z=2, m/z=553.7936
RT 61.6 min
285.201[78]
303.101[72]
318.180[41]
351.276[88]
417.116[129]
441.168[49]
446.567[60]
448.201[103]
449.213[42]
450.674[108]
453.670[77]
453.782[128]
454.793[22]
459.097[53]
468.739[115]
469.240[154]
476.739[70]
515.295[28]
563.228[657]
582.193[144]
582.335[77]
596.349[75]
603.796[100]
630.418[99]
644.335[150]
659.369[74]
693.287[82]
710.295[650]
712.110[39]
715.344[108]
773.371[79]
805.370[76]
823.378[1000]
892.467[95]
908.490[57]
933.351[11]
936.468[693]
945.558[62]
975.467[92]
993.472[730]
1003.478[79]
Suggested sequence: LGLLFN[Deamidated]GEDK
How sure: 0.99
Monoisotopic mass: 1105.5655 Da; Precursor mass error: +6.4 ppm; Explained intensity: 63%; Precursor neutral mass: 1105.573 Da; Stretches of unproven order: G7-K10
Fragment assignments:
285.201[78] (?)
303.101[72] (?)
318.180[41] (?)
351.276[88] (?)
417.116[129] (?)
441.168[49] (?)
446.567[60] (?)
448.201[103] (y4+)
449.213[42] (?)
450.674[108] (?)
453.670[77] (?)
453.782[128] (?)
454.793[22] (?)
459.097[53] (?)
468.739[115] (y8++)
469.240[154] (?)
476.739[70] (?)
515.295[28] (?)
563.228[657] (y5+)
582.193[144] (?)
582.335[77] (?)
596.349[75] (?)
603.796[100] (?)
630.418[99] (?)
644.335[150] (?)
659.369[74] (b6+)
693.287[82] (?)
710.295[650] (y6+)
712.110[39] (?)
715.344[108] (?)
773.371[79] (?)
805.370[76] (y7-H2O+)
823.378[1000] (y7+)
892.467[95] (?)
908.490[57] (?)
933.351[11] (?)
936.468[693] (y8+)
945.558[62] (?)
975.467[92] (y9-H2O+)
993.472[730] (y9+)
1003.478[79] (?)

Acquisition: The digestion used trypsin. Tandem mass spectra were obtained on timsTOF Pro.